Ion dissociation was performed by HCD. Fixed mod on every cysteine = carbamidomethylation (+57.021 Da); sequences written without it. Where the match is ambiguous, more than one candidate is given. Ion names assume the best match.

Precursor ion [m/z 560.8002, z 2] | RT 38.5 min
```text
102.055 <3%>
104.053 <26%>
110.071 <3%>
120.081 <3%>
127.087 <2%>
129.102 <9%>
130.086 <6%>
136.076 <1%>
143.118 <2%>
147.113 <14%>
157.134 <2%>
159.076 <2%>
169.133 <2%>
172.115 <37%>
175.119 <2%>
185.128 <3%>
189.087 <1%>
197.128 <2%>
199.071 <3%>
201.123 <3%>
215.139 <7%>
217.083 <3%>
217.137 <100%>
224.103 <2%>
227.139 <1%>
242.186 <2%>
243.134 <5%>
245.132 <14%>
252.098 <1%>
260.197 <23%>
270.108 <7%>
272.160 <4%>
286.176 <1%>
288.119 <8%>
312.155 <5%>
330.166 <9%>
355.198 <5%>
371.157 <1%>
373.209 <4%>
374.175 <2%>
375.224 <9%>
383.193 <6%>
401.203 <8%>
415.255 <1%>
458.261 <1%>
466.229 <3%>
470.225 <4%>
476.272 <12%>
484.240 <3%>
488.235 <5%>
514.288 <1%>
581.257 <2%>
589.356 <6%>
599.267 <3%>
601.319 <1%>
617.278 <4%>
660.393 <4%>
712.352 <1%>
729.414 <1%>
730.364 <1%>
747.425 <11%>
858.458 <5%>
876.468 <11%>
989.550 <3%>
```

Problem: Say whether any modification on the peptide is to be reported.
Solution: No modifications to list.

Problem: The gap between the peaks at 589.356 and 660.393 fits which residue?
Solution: Delta = 71.037; match: alanine (A) (residue mass 71.037).

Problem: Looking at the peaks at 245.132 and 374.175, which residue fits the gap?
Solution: A gap of 129.043 fits glutamate (E), residue mass 129.043.

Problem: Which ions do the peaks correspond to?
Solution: 217.137: a2; 104.053: imm(M); 260.197: y2; 245.132: b2; 147.113: y1; 476.272: y4; 747.425: y7; 876.468: y8; 129.102: y1-H2O; 330.166: int(LES); 375.224: y3; 401.203: int(LESA); 288.119: int(ESA); 215.139: int(LT); 270.108: int(ESA-H2O); 589.356: y5; 130.086: y1-NH3; 243.134: int(LE); 858.458: y8-H2O; 312.155: int(LES-H2O); 272.160: int(SAL); 373.209: int(SALT); 660.393: y6; 185.128: int(AL); 989.550: y9; 217.083: int(ES); 102.055: imm(E); 199.071: int(ES-H2O); 197.128: int(LT-H2O); 157.134: int(AL-CO); 374.175: b3; 242.186: y2-H2O; 159.076: int(SA); 286.176: y5-H2O^2; 189.087: int(ES-CO); 729.414: y7-H2O; 458.261: y4-H2O

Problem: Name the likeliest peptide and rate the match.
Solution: MLESALTDIK (prob. 99%)

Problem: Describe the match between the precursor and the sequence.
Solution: Against the calculated m/z of 560.7996, the error is +1.1 ppm.